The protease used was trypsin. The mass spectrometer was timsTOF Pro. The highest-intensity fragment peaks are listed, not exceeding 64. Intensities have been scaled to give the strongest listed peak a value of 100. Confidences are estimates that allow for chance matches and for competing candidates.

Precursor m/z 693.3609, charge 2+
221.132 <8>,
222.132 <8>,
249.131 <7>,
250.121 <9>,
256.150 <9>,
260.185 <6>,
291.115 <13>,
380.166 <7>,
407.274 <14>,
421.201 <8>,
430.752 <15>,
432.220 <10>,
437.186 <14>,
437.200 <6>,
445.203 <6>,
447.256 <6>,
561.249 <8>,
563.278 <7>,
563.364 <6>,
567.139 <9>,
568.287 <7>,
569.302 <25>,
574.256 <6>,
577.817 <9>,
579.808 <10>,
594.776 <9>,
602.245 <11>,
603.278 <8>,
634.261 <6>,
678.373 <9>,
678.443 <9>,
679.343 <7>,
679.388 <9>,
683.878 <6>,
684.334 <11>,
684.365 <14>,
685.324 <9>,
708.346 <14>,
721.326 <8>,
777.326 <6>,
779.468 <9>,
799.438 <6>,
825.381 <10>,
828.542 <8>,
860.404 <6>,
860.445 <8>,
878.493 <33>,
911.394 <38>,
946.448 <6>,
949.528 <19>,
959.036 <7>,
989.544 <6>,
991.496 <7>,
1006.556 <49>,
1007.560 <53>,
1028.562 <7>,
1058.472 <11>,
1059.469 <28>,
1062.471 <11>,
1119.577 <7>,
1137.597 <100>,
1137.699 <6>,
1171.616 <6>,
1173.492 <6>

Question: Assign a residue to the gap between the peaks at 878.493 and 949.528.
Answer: The difference is 71.035, which corresponds to alanine (A), residue mass 71.037.

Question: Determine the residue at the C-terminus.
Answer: That is lysine (K).

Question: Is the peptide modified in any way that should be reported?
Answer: No, none to report.

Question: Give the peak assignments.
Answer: y11 = 1137.597 | y10+i = 1007.560 | y10 = 1006.556 | y8 = 878.493 | y11^2 = 569.302 | y9 = 949.528 | y8-18^2 = 430.752 | b4 = 437.186 | precursor-18^2 = 684.365 | b7 = 708.346 | y6 = 678.373 | a2 = 221.132 | b3 = 380.166 | y11-18 = 1119.577 | y5 = 563.364 | y10-17 = 989.544

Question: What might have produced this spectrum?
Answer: TFMGATVDGVFLK, 99%

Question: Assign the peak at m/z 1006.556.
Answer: mz=1006.556; ion=y10; description=the last 10 residues (GATVDGVFLK), charge 1+

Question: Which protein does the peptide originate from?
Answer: Carboxylic ester hydrolase (A0A8C7VL57, Oncorhynchus mykiss), residues 397 to 409 (shared; other genes: 9).

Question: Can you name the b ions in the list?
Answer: b3, b4 and b7.

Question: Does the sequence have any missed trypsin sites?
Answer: Missed sites: 0.